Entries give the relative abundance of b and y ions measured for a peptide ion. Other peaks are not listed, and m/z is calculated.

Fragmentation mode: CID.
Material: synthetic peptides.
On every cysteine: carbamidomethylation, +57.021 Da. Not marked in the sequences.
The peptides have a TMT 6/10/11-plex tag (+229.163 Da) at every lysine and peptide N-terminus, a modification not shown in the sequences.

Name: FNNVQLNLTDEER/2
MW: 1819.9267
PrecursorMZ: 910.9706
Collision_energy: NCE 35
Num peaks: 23
304.162 390 y2
377.239 220 b1
433.204 769 y3
491.282 210 b2
548.231 110 y4
605.324 599 b3
649.279 190 y5
704.393 689 b4
762.363 210 y6
832.451 959 b5
876.406 420 y7
945.536 519 b6
989.490 440 y8
1059.578 490 b7
1117.548 480 y9
1172.662 410 b8
1216.617 310 y10
1273.710 170 b9
1330.660 240 y11
1388.737 999 b10
1444.703 420 y12
1517.780 370 b11
1646.822 330 b12

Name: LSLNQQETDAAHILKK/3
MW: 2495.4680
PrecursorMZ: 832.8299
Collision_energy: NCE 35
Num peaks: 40
343.254 141 b1
367.270 30 y2++
376.276 303 y1
423.812 71 y3++
430.286 121 b2
480.355 131 y4++
543.370 131 b3
548.884 424 y5++
584.403 161 y6++
619.921 999 y7++
657.413 182 b4
677.435 81 y8++
727.958 242 y9++
733.534 343 y2
769.394 656 b12++
785.472 192 b5
792.480 323 y10++
846.618 565 y3
856.509 30 y11++
882.478 91 b14++
913.530 101 b6
920.538 20 y12++
959.702 414 y4
977.560 151 y13++
1034.102 182 y14++
1042.573 172 b7
1061.107 182 b15++
1077.618 504 y15++
1096.761 232 y5
1143.621 50 b8
1167.798 91 y6
1238.835 91 y7
1258.648 434 b9
1329.685 91 b10
1353.862 40 y8
1400.722 394 b11
1454.910 20 y9
1537.781 40 b12
1650.865 30 b13
1763.949 20 b14

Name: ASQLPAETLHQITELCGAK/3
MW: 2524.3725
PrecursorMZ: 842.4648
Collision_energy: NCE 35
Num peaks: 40
301.207 85 b1
332.686 21 y4++
376.276 701 y1
388.239 21 b2
447.313 340 y2
504.334 553 y3
516.298 128 b3
560.815 255 y8++
624.845 85 y9++
629.382 531 b4
639.356 425 b10++
664.365 999 y4
693.374 361 y10++
749.916 361 y11++
759.927 723 b12++
777.449 829 y5
797.472 255 b6
800.440 276 y12++
810.451 553 b13++
864.961 64 y13++
874.973 850 b14++
900.480 64 y14++
906.492 425 y6
926.514 298 b7
931.515 765 b15++
949.006 213 y15++
1005.548 85 y16++
1007.539 935 y7
1011.530 489 b16++
1027.562 255 b8
1040.041 298 b17++
1069.578 42 y17++
1075.559 404 b18++
1113.094 106 y18++
1120.623 595 y8
1140.646 659 b9
1248.682 298 y9
1277.705 106 b10
1385.741 106 y10
1405.764 21 b11

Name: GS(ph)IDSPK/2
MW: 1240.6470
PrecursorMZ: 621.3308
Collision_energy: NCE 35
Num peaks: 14
287.192 50 b1
376.276 420 y1
394.739 170 y5++
454.190 140 b2
473.328 480 y2
478.239 60 y6++
560.361 999 y3
567.274 130 b3
675.387 210 y4
682.301 639 b4
769.333 120 b5
788.472 280 y5
866.386 60 b6
955.470 20 y6

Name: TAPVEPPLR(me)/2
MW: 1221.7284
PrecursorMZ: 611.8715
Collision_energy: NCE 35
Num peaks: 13
189.135 30 y1
313.187 10 y5++
331.218 130 b1
402.255 240 b2
496.324 999 y4
598.376 80 b4
625.367 10 y5
724.435 10 y6
727.419 949 b5
821.488 320 y7
824.472 10 b6
892.525 130 y8
1034.608 90 b8